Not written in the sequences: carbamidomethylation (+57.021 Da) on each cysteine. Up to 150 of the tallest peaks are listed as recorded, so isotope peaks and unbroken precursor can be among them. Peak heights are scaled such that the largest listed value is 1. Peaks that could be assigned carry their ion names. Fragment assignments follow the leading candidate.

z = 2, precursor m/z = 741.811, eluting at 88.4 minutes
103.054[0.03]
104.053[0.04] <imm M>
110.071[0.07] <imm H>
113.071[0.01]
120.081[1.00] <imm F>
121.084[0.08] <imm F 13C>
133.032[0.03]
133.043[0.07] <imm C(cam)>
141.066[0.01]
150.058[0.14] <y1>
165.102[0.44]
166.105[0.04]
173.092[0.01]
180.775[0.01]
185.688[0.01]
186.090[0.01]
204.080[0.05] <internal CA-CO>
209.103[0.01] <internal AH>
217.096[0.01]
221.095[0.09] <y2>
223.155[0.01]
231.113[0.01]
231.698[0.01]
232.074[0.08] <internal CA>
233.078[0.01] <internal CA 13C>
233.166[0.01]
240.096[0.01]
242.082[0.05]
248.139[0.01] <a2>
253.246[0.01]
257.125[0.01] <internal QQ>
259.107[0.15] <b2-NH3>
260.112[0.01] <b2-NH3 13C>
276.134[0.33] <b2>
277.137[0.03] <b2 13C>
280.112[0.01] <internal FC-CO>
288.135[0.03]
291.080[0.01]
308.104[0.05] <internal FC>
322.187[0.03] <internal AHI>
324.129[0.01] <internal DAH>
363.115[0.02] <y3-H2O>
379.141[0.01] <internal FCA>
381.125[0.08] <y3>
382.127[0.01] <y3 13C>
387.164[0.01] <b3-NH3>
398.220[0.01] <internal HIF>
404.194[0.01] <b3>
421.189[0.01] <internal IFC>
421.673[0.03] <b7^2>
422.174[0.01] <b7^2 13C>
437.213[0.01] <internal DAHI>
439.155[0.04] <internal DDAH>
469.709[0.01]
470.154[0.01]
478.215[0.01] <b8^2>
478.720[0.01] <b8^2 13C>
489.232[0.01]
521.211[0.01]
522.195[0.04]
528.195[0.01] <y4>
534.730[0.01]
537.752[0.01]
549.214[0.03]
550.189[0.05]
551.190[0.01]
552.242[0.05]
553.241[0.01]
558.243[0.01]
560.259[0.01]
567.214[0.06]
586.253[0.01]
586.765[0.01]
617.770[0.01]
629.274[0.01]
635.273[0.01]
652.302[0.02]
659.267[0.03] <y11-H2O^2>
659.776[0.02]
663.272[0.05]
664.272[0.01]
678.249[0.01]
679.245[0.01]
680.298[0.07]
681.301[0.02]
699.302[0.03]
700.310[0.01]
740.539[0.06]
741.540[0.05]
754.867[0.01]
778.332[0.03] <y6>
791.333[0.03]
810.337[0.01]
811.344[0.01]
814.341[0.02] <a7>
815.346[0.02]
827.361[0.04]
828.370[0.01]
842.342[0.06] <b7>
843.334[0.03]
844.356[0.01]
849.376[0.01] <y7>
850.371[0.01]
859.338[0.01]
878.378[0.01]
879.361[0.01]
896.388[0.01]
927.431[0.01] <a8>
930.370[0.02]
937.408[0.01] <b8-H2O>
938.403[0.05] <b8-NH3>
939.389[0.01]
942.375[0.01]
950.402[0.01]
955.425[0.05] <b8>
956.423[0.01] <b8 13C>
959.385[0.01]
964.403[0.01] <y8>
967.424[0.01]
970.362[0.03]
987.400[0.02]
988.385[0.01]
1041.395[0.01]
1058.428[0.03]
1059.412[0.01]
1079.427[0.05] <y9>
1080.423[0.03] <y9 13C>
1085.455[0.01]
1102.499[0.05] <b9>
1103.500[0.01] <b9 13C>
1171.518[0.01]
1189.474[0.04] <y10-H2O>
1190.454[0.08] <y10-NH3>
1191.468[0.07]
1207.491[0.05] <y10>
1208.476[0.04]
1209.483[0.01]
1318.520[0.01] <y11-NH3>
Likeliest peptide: FQQDDAHIFCAM (0.99)
Mods: only the fixed ones
Chemical formula: C64H91N17O20S2
Monoisotopic mass: 1481.6068 Da
Bond coverage: 10 of 11

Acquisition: Origin (species): Homo sapiens. Experimental condition: strain: K562; treatment: none (nuclear proteome); extract: nuclear extract, FASP digest; method: label-free, SAX fractionation; fraction: SAX pH 4. Precursor fragmentation: HCD.